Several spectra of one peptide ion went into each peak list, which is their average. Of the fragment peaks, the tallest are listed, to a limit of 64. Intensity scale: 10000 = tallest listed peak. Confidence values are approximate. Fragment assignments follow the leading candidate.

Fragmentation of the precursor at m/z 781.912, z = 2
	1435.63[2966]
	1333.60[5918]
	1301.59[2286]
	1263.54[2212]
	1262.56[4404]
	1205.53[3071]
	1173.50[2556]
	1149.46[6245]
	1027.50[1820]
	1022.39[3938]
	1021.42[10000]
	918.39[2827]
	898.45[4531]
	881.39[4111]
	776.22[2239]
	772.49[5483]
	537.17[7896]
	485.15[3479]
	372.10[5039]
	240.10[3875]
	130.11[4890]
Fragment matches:
- 537.17: y4
- 1021.42: y8
- 1149.46: y9
- 1262.56: y10
- 1333.60: y11
- 898.45: b8
- 1173.50: b10
- 1301.59: b11
- 372.10: y3-H2O
- 776.22: y6-H2O
- 881.39: b8-NH3
- 772.49: prec-H2O 2+
- 1022.39: y8 13C
- 1263.54: y10 13C
Interpretation: KTALQNLEQFQDK (confident)
Modified residues: none | Intensity explained: 74% | Residues whose order the peaks leave open: K1-T2, N6-E8, D12-K13

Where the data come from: The sample is from Zea mays. Which fragmentation method? HCD. Expect fragment mass errors of up to 0.5 m/z.